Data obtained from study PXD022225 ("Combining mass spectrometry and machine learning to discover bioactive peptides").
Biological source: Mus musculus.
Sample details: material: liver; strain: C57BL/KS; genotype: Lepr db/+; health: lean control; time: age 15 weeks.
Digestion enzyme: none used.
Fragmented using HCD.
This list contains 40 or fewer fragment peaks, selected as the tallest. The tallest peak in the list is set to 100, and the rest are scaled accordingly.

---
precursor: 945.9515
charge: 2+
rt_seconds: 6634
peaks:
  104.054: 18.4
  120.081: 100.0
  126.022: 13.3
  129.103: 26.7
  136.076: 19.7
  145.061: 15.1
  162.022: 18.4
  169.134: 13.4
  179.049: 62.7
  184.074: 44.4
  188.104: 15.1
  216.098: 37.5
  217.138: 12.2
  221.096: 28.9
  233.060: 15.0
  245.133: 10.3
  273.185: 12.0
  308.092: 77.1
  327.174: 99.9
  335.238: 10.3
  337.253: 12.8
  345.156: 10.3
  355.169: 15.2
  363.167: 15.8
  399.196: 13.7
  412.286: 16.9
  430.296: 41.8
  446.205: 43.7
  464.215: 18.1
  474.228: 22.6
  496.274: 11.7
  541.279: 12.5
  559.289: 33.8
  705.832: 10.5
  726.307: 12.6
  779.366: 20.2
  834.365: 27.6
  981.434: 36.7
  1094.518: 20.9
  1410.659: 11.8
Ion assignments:
ion	m/z
M immonium	104.054
F immonium	120.081
Y immonium	136.076
a2	188.104
b2	216.098
y2	221.096
b3-H2O	345.156
b3	363.167
b4-H2O	446.205
b4	464.215
b5-H2O	559.289
b12++	705.832
b13++	779.366
b12	1410.659
Assignment: NTFTIPKTDYDNFLMA - fairly confident
Monoisotopic mass: 1889.8870 Da
Error: +0.8 ppm
Intensity explained: 36%
Cleavages seen: 6 of 15
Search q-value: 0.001
Neutral mass: 1889.888 Da